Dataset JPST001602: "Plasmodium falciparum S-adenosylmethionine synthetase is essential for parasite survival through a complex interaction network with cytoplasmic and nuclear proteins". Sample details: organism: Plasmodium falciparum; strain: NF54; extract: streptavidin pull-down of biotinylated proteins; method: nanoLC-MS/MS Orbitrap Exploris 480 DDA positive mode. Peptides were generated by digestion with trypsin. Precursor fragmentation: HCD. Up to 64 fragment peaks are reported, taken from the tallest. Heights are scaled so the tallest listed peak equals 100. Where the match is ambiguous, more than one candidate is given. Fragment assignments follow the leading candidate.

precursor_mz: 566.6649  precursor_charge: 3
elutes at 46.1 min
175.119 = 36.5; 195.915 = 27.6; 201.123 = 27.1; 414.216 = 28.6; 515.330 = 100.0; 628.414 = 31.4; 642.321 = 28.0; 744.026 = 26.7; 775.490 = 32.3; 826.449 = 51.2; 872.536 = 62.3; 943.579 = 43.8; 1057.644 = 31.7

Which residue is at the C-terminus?
R, arginine.

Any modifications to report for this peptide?
No, none to report.

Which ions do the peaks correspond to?
175.119 is y1 | 201.123 is a2 | 414.216 is internal IYH | 515.330 is y4 | 628.414 is y5 | 642.321 is b5 | 775.490 is y6 | 826.449 is b7 | 872.536 is y7 | 943.579 is y8

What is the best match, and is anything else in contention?
LDIYHIAPFLNIIR - 99%

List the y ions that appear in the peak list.
y1, y4, y5, y6, y7 and y8.

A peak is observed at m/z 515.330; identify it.
m/z 515.330 is assigned as y4, that is, the last 4 residues (NIIR), charge 1+.

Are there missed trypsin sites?
Zero missed sites.

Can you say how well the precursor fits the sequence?
By calculation the m/z is 566.6628, which means an error of +3.8 ppm.